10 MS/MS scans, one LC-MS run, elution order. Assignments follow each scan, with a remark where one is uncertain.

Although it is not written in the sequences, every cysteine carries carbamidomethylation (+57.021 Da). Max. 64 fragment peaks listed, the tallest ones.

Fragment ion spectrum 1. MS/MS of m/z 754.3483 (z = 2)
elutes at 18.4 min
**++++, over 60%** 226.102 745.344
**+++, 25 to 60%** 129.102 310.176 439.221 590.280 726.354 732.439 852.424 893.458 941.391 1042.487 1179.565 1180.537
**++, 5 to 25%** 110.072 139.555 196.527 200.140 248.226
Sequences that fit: {"EAQHMQSEKEYK": "strong, 90%"}
Assigned peaks: 110.07 (imm(H)); 129.10 (y1-H2O); 310.18 (y2); 439.22 (y3); 590.28 (y9^2); 745.34 (parent-H2O^2); 893.46 (y7-H2O); 941.39 (b8); 1042.49 (y8); 1179.57 (y9)

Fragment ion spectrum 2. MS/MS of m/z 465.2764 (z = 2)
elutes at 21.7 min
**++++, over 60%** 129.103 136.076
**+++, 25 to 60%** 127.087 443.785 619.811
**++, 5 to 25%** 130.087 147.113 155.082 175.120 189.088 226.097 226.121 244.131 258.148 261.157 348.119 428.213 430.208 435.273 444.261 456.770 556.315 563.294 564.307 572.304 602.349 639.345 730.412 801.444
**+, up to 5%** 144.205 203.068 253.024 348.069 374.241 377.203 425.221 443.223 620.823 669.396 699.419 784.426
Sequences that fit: {"KAQDLINK": "very strong, 98%"}
Assigned peaks: 129.10 (y1-H2O); 130.09 (y1-NH3); 147.11 (y1); 244.13 (y2-NH3); 261.16 (y2); 374.24 (y3); 425.22 (b4-H2O); 428.21 (int(AQDL)); 443.22 (b4); 556.32 (b5); 602.35 (y5); 669.40 (b6); 730.41 (y6); 784.43 (y7-NH3); 801.44 (y7)

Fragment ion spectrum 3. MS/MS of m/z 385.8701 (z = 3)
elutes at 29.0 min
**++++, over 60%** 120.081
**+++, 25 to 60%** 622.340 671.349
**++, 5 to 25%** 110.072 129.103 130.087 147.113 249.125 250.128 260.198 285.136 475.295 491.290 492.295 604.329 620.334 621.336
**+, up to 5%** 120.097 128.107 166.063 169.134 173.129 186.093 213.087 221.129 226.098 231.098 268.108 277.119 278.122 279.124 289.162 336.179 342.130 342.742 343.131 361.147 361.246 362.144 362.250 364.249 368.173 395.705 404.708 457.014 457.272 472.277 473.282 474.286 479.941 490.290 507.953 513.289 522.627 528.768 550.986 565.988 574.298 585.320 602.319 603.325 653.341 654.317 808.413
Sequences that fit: {"VTFHPVGENR": "moderate, 70%"}
Assigned peaks: 110.07 (imm(H)); 120.08 (imm(F)); 173.13 (a2); 221.13 (int(TF-CO)); 249.13 (int(TF)); 285.14 (int(FH)); 289.16 (y2); 336.18 (y6^2); 395.71 (y7-H2O^2); 404.71 (y7^2); 528.77 (y9^2); 574.30 (y5); 653.34 (y6-H2O); 654.32 (y6-NH3); 671.35 (y6); 808.41 (y7)

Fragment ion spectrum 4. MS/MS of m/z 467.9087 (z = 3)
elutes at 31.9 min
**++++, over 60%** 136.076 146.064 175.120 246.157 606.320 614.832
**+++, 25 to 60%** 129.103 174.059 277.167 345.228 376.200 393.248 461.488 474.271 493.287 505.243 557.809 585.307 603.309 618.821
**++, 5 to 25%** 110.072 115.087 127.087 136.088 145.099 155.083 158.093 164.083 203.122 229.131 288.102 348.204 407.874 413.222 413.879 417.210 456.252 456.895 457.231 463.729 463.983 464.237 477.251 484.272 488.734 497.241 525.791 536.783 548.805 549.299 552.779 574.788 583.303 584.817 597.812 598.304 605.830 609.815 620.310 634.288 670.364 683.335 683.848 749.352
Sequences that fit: {"(ac)-MNEAEGLRQRR": "weak, 55%"}
Assigned peaks: 146.06 (a1); 158.09 (y1-NH3); 174.06 (b1); 175.12 (y1); 288.10 (b2); 393.25 (y6^2); 493.29 (y8^2); 548.81 (y9-H2O^2); 549.30 (y9-NH3^2); 557.81 (y9^2); 605.83 (y10-H2O^2); 606.32 (y10-NH3^2); 614.83 (y10^2)

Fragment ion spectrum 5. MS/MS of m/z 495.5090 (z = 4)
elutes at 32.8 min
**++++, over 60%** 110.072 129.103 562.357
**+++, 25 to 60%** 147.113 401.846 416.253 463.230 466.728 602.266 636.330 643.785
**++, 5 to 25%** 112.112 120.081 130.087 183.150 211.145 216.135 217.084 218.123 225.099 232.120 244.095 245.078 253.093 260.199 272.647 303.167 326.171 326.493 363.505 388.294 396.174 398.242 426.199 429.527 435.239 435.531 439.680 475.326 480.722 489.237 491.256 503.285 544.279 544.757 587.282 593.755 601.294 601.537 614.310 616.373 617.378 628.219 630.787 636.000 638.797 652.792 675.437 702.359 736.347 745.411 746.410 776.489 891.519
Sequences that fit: {"NLTEEMAALDESISKLSK": "strong, 90%"}
Assigned peaks: 129.10 (y1-H2O); 130.09 (y1-NH3); 147.11 (y1); 216.14 (y2-H2O); 475.33 (y4); 491.26 (parent-NH3^4); 562.36 (y5); 675.44 (y6); 891.52 (y8)

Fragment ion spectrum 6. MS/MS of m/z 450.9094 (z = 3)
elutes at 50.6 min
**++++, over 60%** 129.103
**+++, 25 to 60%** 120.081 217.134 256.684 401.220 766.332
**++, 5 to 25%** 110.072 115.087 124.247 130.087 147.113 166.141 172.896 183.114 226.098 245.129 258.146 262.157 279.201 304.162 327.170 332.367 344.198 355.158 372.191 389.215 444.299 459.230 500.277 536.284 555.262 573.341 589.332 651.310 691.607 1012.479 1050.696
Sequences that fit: {"IKPFVDDFNQK": "very strong, 99%"}
Assigned peaks: 120.08 (imm(F)); 129.10 (y1-H2O); 130.09 (y1-NH3); 147.11 (y1); 258.15 (y2-NH3); 344.20 (int(PFV)); 372.19 (y3-NH3); 389.22 (y3); 536.28 (y4); 651.31 (y5); 766.33 (y6); 1012.48 (y8)

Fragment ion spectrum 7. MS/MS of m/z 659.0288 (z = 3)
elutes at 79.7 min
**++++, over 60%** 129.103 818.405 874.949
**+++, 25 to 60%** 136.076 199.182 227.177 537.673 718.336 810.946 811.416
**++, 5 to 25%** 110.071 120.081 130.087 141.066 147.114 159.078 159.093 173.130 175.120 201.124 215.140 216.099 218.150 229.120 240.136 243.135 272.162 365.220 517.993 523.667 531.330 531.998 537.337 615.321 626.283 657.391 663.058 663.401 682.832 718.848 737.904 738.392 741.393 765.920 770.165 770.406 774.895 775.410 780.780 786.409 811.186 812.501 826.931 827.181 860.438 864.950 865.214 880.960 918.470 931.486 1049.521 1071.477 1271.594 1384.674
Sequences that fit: {"ILISLALGARDEGGEDFAK": "strong, 90%"}
Assigned peaks: 120.08 (imm(F)); 129.10 (y1-H2O); 130.09 (y1-NH3); 147.11 (y1); 199.18 (a2); 201.12 (y2-NH3); 218.15 (y2); 227.18 (b2); 272.16 (int(SLA)); 365.22 (y3); 626.28 (y12^2); 682.83 (y13^2); 718.34 (y14^2); 774.90 (y15^2); 818.41 (y16^2); 874.95 (y17^2); 931.49 (y18^2)

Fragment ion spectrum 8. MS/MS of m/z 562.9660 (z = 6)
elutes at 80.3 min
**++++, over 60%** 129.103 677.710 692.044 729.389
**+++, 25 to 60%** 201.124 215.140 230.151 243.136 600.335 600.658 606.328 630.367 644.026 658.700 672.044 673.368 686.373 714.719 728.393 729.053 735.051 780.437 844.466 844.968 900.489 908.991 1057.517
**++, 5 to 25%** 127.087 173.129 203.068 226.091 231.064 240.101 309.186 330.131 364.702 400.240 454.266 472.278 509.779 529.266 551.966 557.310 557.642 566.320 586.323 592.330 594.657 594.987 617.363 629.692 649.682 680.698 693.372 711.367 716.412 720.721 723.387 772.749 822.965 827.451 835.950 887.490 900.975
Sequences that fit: unknown

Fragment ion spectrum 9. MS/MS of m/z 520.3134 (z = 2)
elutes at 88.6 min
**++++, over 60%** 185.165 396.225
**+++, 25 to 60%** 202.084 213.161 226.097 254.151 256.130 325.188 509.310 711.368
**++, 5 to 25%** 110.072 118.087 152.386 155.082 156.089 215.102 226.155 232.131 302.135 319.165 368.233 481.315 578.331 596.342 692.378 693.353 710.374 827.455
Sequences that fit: {"VLPGVAALSNV": "moderate, 80%"}
Assigned peaks: 118.09 (y1); 185.17 (a2); 213.16 (b2); 215.10 (y2-NH3); 232.13 (y2); 254.15 (int(PGV)); 302.14 (y3-NH3); 319.17 (y3); 325.19 (int(PGVA)); 396.23 (int(PGVAA)); 509.31 (int(PGVAAL))

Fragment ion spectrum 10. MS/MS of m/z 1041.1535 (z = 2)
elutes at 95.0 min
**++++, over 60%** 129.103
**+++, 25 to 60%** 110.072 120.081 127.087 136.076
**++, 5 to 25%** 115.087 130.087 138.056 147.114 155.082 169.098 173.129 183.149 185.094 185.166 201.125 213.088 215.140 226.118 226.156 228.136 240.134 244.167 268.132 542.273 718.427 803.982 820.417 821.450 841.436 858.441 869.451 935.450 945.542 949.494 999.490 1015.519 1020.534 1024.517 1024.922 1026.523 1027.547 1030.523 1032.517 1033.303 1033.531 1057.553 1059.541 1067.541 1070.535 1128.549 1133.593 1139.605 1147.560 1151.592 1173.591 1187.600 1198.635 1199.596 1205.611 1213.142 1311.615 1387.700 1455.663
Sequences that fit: no peptide assigned

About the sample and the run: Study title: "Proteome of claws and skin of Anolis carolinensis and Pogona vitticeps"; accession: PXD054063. Organisms in this study: Anolis carolinensis and Pogona vitticeps. Experimental condition: material: back skin. Enzymatic digestion was performed using trypsin. Precursors were fragmented using HCD; instrument: Orbitrap Exploris 480.